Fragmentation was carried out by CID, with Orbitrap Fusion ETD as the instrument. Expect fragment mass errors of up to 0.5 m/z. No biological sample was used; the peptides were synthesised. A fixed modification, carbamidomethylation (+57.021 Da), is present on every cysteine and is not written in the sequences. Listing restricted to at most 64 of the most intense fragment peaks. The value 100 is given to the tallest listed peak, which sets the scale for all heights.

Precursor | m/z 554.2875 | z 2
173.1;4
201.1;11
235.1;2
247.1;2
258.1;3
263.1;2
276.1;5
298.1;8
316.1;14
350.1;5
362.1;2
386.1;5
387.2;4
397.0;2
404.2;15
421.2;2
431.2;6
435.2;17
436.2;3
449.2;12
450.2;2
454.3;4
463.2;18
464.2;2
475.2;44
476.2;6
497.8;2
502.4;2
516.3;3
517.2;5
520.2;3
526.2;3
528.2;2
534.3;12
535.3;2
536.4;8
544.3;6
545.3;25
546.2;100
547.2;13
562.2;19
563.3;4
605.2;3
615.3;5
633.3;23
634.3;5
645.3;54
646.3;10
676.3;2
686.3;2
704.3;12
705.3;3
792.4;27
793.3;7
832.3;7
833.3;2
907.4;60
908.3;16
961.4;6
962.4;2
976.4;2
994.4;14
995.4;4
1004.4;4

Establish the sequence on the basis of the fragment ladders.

The precursor ion (m/z 554.2875, charge 2+) has a neutral mass of 1106.560 Da.

From the C-terminus, the y series, with water plus one proton (19.018) as its origin:
y2 276.1: +257.1 = a gap that fits A + W, or C(+57.02) + P, or E + K/Q, or R + T (order open)
y3 404.2: +128.1 = K/Q
y4 475.2: +71.0 = A
y5 546.2: +71.0 = A
y6 645.3: +99.1 = V
y7 792.4: +147.1 = F
y8 907.4: +115.0 = D
y9 994.4: +87.0 = S
How far from the last y ion to MH+? 113.2 = L/I

The b ladder begins at 1.007 (a proton) and is read from the N-terminus:
b2 201.1: +200.1 = a gap that fits A + E, or L/I + S, or T + V (order open)
b3 316.1: +115.0 = D
b4 463.2: +147.1 = F
b5 562.2: +99.0 = V
b6 633.3: +71.1 = A
b7 704.3: +71.0 = A
b8 832.3: +128.0 = K/Q
b9 961.4: +129.1 = E
What is left from the last b ion to MH+ less water: 128.2 = K/Q

The matching sequence is LSDFVAAQEK, which has a calculated mass of 1106.561 Da. The masses do not tell L from I or K from Q, so that choice is not read from the ladders.

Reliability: confident
Explained peaks:
173.1,a2
201.1,b2
258.1,y2-H2O
276.1,y2
298.1,b3-H2O
316.1,b3
386.1,y3-H2O
404.2,y3
435.2,a4
454.3,y8++
463.2,b4
464.2,b4 13C
475.2,y4
476.2,y4 13C
534.3,a5
544.3,b5-H2O
545.3,precursor-H2O++
546.2,y5
547.2,y5 13C
562.2,b5
563.3,b5 13C
615.3,b6-H2O
633.3,b6
634.3,b6 13C
645.3,y6
646.3,y6 13C
686.3,b7-H2O
704.3,b7
705.3,b7 13C
792.4,y7
793.3,y7 13C
832.3,b8
833.3,b8 13C
907.4,y8
908.3,y8 13C
961.4,b9
962.4,b9 13C
994.4,y9
995.4,y9 13C